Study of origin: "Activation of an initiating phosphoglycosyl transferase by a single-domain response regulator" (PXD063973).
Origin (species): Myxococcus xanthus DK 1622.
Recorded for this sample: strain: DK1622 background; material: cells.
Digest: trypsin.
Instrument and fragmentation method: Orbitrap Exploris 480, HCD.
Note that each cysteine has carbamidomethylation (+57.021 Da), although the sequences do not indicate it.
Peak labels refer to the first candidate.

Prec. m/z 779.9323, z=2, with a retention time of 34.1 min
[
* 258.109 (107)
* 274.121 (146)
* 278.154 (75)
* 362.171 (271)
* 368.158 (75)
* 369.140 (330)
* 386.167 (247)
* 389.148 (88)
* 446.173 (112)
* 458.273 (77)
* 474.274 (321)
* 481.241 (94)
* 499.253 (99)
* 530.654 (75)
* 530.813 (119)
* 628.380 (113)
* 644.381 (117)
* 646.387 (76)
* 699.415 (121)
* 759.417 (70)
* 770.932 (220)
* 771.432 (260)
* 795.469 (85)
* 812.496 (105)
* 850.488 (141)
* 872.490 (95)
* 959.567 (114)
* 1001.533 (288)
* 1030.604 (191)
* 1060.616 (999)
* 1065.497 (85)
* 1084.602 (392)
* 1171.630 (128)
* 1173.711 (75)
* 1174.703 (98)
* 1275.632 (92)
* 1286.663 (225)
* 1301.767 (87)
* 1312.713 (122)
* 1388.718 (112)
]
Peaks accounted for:
  646.387 y6
  850.488 y8 +GF
  1060.616 y10 +PL
  530.813 y10(2+)
  1173.711 y11 +L
  1301.767 y12 +Q
  258.109 b2 +QE
  386.167 b3 +Q
  499.253 b4 +L
  628.380 y6-H2O
  368.158 b3-H2O
  369.140 b3-NH3
  481.241 b4-H2O
  770.932 prec-H2O(2+)
  771.432 prec-NH3(2+)
Match: QEQLPLGFTLSVAR
Probability correct: 0.90
Elemental formula: C70H115N19O21 | Calculated monoisotopic mass: 1557.8515 Da | Bonds covered: 5 of 13 | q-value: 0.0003 | Protein: Serine/threonine kinase family protein (MXAN_0018, Q1DGC2) | Location: 124-137
Looks chimeric with: CLDGIELDGLPVMK, charge 2, m/z 780.39; its peaks: b2 274.121, y2 278.154, b3 389.148, b4 446.173, y4 474.274, y6 644.381, y8 872.490, y9 1001.533, y12 1286.663